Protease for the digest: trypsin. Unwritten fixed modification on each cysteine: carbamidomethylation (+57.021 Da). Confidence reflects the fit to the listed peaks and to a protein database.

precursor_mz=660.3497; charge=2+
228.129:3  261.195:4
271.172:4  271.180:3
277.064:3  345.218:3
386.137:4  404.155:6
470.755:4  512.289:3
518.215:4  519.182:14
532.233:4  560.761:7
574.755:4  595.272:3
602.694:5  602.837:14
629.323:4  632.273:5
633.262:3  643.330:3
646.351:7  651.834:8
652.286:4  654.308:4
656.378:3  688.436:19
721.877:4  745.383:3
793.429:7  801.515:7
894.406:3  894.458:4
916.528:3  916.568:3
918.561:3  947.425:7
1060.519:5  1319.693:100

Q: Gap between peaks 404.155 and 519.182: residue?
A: gap=115.027; residue=aspartate (D); residue mass=115.027

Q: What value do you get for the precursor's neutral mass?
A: By the relation M = (m/z − 1.00728) × 2, M is 1318.685 Da.

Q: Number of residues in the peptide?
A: Residue count: 11.

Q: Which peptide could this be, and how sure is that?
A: DCKDLPAFIIK
Estimated confidence: 99%
Also possible: none close

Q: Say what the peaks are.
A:
m/z 404.155: b3
m/z 519.182: b4
m/z 602.837: y10++
m/z 632.273: b5
m/z 651.834: parent-NH3++
m/z 688.436: y6
m/z 801.515: y7
m/z 916.568: y8
m/z 947.425: b8
m/z 1060.519: b9
m/z 1319.693: parent

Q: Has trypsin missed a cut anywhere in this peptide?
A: Yes: after K3 (1 in all).

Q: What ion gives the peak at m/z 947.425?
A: At m/z 947.425: b8, corresponding to the first 8 residues (DCKDLPAF), charge 1+.

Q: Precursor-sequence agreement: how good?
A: Calculated m/z: 660.3550; error: -8.1 ppm.